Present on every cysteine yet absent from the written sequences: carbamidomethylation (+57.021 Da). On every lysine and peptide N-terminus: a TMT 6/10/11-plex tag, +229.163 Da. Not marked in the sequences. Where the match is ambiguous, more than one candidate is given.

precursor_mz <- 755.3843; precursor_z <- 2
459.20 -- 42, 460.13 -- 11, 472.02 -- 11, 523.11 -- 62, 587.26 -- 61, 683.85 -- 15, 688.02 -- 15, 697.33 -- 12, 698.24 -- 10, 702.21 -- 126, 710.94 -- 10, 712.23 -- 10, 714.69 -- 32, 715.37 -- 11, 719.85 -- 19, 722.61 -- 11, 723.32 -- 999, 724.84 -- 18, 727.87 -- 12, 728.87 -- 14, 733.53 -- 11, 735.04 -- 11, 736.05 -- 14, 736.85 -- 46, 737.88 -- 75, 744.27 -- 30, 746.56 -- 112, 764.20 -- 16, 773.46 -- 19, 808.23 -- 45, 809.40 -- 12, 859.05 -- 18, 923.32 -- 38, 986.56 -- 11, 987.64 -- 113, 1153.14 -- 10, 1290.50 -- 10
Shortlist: {"QNDDGLDM[Oxidation]K": "firm, 98%"}
Modified residues: oxidation on M8; Monoisotopic mass: 1508.7547 Da; Protein's organism: Saccharomyces cerevisiae; Neutral mass: 1508.754 Da
Assigned peaks: 523.11 = y2, 808.23 = y5, 923.32 = y6, 587.26 = b3, 702.21 = b4, 987.64 = b7, 746.56 = p-H2O^2, 809.40 = y5+i

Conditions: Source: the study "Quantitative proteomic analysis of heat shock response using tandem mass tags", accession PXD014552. Sample organism: Saccharomyces cerevisiae. Yeast proteome changes during the heat shock response were quantified with TMT 2-plex labelling to assess the precision of peptide-level quantitation using multinotch MS3. Each labelled mix combines two conditions, was fractionated by basic-pH reversed-phase chromatography, and was analysed as a series of fractions; three such experiments were run. Conditions of this sample: run type: fraction series; method: TMT 2-plex, multinotch SPS-MS3, Orbitrap Fusion; fraction: fraction 11. Fragment tolerance: 0.5 m/z.